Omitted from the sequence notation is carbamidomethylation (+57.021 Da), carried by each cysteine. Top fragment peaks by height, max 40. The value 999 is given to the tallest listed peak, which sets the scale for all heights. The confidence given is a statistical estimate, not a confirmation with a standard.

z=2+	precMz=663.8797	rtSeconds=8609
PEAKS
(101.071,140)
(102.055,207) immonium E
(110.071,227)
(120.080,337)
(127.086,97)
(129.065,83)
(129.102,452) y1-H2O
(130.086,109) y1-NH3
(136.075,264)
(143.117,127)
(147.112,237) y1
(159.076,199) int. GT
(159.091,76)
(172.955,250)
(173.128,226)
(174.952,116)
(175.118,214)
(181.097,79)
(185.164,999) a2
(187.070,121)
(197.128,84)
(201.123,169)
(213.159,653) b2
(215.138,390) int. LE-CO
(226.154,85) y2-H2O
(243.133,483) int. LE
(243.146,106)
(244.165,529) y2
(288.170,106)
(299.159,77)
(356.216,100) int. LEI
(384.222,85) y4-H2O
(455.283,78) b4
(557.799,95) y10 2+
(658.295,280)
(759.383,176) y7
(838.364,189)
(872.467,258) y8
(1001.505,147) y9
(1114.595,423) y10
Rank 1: LVLEIELDGTPK 0.99
Modifications: none; Molecular formula: C60H103N13O20; Bond coverage: 6 of 11; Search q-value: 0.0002; Neutral mass: 1325.745 Da; Residues whose order the peaks leave open: L1-V2, E6-T10

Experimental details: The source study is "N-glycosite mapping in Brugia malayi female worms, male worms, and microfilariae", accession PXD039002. Sample source (organism): Brugia malayi. Recorded for this sample: material: whole worms; time: adult male; treatment: PNGase F deglycosylation in 18O water; extract: total tryptic peptides (no enrichment). Proteolysis: trypsin. Tandem mass spectra were obtained on Q Exactive.